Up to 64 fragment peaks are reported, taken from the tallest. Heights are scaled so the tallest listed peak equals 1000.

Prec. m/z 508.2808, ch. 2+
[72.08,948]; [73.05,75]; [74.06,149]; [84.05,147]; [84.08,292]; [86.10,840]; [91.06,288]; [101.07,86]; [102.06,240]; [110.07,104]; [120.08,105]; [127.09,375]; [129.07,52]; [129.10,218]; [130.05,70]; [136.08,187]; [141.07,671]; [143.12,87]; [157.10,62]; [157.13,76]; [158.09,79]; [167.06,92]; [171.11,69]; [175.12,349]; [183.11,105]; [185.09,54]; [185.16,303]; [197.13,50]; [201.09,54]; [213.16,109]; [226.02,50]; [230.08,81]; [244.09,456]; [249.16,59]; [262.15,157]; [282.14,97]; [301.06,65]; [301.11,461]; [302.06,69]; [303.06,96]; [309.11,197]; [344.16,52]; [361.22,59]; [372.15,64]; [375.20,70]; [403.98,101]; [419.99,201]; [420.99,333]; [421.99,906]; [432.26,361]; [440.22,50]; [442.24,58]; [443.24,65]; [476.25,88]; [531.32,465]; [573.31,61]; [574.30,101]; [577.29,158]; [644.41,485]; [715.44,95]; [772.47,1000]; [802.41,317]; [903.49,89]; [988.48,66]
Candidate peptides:
#1 [Carbamidomethyl]-ADGALVAVSR | 0.55
#2 AD[Carbamidomethyl]GALVAVSR | 0.30
Measured neutral mass: 1014.547 Da
Annotation, assuming the first:
[72.08,948] = imm V; [73.05,75] = ?; [74.06,149] = ?; [84.05,147] = ?; [84.08,292] = ?; [86.10,840] = imm L/I; [91.06,288] = ?; [101.07,86] = a1; [102.06,240] = ?; [110.07,104] = ?; [120.08,105] = ?; [127.09,375] = ?; [129.07,52] = b1; [129.10,218] = ?; [130.05,70] = ?; [136.08,187] = ?; [141.07,671] = ?; [143.12,87] = int. VA-CO; [157.10,62] = ?; [157.13,76] = ?; [158.09,79] = y1-NH3; [167.06,92] = ?; [171.11,69] = int. VA; [175.12,349] = y1; [183.11,105] = ?; [185.09,54] = ?; [185.16,303] = int. LV-CO; [197.13,50] = ?; [201.09,54] = ?; [213.16,109] = int. LV; [226.02,50] = ?; [230.08,81] = ?; [244.09,456] = b2; [249.16,59] = ?; [262.15,157] = y2; [282.14,97] = ?; [301.06,65] = ?; [301.11,461] = b3; [302.06,69] = ?; [303.06,96] = ?; [309.11,197] = ?; [344.16,52] = a4; [361.22,59] = y3; [372.15,64] = b4; [375.20,70] = ?; [403.98,101] = ?; [419.99,201] = ?; [420.99,333] = ?; [421.99,906] = ?; [432.26,361] = y4; [440.22,50] = ?; [442.24,58] = ?; [443.24,65] = ?; [476.25,88] = ?; [531.32,465] = y5; [573.31,61] = ?; [574.30,101] = ?; [577.29,158] = ?; [644.41,485] = y6; [715.44,95] = y7; [772.47,1000] = y8; [802.41,317] = ?; [903.49,89] = ?; [988.48,66] = ?

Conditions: Material from Pseudomonas aeruginosa BWHPSA046 was analysed. Recorded for this sample: strain: PAO1; material: total cell lysate; extract: streptavidin enrichment of desthiobiotin-clicked proteins. The protein sample was treated with trypsin for digestion. The spectra were recorded on Q Exactive Plus. Fragment m/z values are singly charged equivalents where a charge could be assigned, and as recorded otherwise.